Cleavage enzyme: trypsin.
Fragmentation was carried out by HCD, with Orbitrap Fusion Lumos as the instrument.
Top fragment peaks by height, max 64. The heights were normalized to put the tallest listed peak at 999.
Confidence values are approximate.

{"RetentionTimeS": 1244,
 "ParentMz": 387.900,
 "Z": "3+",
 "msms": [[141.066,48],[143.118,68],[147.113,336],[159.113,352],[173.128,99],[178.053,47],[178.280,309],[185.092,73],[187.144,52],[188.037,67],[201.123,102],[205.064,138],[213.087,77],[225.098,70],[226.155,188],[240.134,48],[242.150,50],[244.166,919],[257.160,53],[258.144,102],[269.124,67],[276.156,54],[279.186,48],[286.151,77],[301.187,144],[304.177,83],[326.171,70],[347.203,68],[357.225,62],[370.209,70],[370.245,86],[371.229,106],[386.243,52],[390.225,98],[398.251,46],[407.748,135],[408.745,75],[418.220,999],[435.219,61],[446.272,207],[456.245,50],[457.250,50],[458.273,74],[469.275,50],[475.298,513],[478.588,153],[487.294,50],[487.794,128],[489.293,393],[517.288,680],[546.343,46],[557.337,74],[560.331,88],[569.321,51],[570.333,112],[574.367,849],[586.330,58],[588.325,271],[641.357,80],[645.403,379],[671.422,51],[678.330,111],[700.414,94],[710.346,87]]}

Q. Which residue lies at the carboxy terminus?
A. Lysine [K].

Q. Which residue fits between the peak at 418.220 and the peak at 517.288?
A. For a gap of 99.068, the match is valine (V), with residue mass 99.068.

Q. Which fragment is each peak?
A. 147.113 y1 +K; 475.298 y4 +TRA; 574.367 y5 +V; 645.403 y6 +A; 304.177 b2 +RF; 418.220 b3 +N; 517.288 b4 +V; 588.325 b5 +A; 201.123 y2-NH3; 357.225 y3-NH3; 458.273 y4-NH3; 557.337 y5-NH3; 286.151 b5-NH3 2+; 390.225 a3; 489.293 a4; 560.331 a5; 371.229 VAVT internal

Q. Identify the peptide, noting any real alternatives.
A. RFNVAVTRAK, high, 99%

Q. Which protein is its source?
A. Helicase MOV-10 (MOV10, Q9HCE1, Homo sapiens), residues 904 to 913; number of other genes with the same peptide: 1.

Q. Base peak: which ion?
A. m/z 418.220 corresponds to b3, i.e. the first 3 residues (RFN), charge 1+.